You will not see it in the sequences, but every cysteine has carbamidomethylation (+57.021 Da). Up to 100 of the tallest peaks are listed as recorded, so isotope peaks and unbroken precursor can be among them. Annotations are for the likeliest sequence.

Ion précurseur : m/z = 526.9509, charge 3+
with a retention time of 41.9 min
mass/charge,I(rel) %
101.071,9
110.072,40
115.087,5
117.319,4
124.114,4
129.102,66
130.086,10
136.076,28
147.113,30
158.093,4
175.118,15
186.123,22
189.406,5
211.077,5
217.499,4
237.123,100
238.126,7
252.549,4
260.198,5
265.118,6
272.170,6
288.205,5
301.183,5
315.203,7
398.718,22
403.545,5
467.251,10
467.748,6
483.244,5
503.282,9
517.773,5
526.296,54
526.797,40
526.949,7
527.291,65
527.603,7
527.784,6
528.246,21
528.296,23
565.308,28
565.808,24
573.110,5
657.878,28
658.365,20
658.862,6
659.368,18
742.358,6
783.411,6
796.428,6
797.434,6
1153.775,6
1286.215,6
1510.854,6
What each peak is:
m/z 147.113: y1
m/z 260.198: y2
m/z 503.282: y4
m/z 796.428: y7
m/z 398.718: y7^2
m/z 467.251: y8^2
m/z 565.308: y10^2
m/z 657.878: y12^2
m/z 265.118: b2
m/z 783.411: b7
m/z 129.102: y1-H2O
m/z 130.086: y1-NH3
m/z 237.123: a2
m/z 526.949: precursor^3
m/z 186.123: internal-GK
m/z 101.071: imm(Q)
m/z 110.072: imm(H)
m/z 136.076: imm(Y)
m/z 238.126: a2+i
m/z 467.748: y8^2+i
m/z 565.808: y10^2+i
Matches:
1) TYGKPVHHGVN[+0.9840]QLK (prob. 0.50)
2) TYGKPVHHGVNQ[+0.9840]LK (prob. 0.50)
The site of the modification is ambiguous.
Source protein: Large ribosomal subunit protein eL15 (RPL15, P61313)
Location: 80-93
Species: Homo sapiens
Precursor neutral mass: 1577.831 Da

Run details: The sample was obtained from Homo sapiens. Sample details: strain: primary erythroid progenitor (CFU-E) cells; material: whole cell lysate; clinical group: healthy donor; treatment: unstimulated, growth factor deprived; method: label-free LC-MS/MS, Q Exactive. The technique used to fragment the peptides was HCD.